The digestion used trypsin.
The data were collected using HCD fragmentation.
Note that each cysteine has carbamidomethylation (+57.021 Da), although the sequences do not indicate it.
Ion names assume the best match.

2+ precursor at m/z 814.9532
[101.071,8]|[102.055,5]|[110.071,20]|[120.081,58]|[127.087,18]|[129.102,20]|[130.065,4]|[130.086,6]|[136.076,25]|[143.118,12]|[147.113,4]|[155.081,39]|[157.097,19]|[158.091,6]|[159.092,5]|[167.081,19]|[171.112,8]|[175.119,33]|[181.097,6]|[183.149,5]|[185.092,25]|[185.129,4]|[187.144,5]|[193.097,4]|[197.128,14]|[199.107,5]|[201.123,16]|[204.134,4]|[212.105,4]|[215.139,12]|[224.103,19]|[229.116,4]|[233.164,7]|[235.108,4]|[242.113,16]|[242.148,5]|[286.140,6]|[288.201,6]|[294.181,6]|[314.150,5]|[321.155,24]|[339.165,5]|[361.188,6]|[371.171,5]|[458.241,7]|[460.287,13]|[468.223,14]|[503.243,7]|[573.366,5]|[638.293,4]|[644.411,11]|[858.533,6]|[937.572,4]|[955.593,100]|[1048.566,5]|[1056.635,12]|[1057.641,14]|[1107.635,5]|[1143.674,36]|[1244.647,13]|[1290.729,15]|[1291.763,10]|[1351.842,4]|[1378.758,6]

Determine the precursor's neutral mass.
Neutral mass: 1627.892 Da; formula: (m/z − 1.00728) × 2.

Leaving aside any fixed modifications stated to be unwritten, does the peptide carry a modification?
No reportable modification.

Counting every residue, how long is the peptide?
16 residues long.

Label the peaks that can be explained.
{"175.119": "y1 +R", "288.201": "y2 +L", "460.287": "y4 +AT", "573.366": "y5 +L", "644.411": "y6 +A", "858.533": "y8 +TL", "955.593": "y9 +P", "1056.635": "y10 +T", "1143.674": "y11 +S", "1290.729": "y12 +F", "155.081": "b2 +PG", "339.165": "b4 +PS", "158.091": "y1-NH3", "937.572": "y9-H2O", "321.155": "b4-H2O", "468.223": "b5-H2O", "127.087": "a2", "157.097": "internal-PS-CO", "167.081": "internal-PS-H2O", "171.112": "internal-TP-CO", "181.097": "internal-TP-H2O", "185.092": "internal-PS", "185.129": "internal-LA", "187.144": "internal-TL-CO", "197.128": "internal-TL-H2O", "199.107": "internal-TP", "215.139": "internal-TL", "224.103": "internal-GPS-H2O", "235.108": "internal-SF", "242.113": "internal-GPS", "286.140": "internal-STP", "120.081": "immonium F", "1057.641": "y10 13C"}

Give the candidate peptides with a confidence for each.
PGPSFSTPTLALATLR (99%)